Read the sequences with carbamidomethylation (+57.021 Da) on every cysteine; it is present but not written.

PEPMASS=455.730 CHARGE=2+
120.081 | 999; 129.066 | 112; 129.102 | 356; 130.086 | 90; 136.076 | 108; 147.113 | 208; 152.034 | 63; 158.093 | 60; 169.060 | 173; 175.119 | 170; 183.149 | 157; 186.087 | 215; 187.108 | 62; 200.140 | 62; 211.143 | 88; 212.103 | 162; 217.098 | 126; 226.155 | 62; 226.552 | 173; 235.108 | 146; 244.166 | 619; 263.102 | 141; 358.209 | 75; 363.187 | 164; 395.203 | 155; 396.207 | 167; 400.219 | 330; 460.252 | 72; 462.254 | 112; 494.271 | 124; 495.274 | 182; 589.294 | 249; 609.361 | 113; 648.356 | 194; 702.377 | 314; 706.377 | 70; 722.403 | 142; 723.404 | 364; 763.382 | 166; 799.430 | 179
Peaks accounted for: 147.113 (y1) | 363.187 (y3) | 462.254 (y4) | 648.356 (y6) | 763.382 (y7) | 263.102 (b2) | 129.102 (y1-H2O) | 130.086 (y1-NH3) | 235.108 (a2) | 120.081 (F immonium)
Call: FDSVVSEK (prob. 99%)
Elemental formula: C40H63N9O15
Theoretical neutral mass: 909.4444 Da
Matched intensity: 34%
Protein match: Arginine--tRNA ligase (argS, H9UA12)
Residues: 243-250
Species: Fervidobacterium pennivorans
Measured neutral mass: 909.445 Da
Residues the ladder does not order: S3-V4, S6-E7

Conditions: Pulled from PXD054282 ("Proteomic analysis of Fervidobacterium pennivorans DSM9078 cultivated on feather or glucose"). Taxonomy: Fervidobacterium pennivorans DSM 9078. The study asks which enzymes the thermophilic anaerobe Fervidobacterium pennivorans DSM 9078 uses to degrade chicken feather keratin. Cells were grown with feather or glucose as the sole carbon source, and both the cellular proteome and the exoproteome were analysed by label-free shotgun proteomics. Sample details: strain: DSM 9078; genome: CP003260. Digestion: trypsin. The data come from Orbitrap Exploris 480.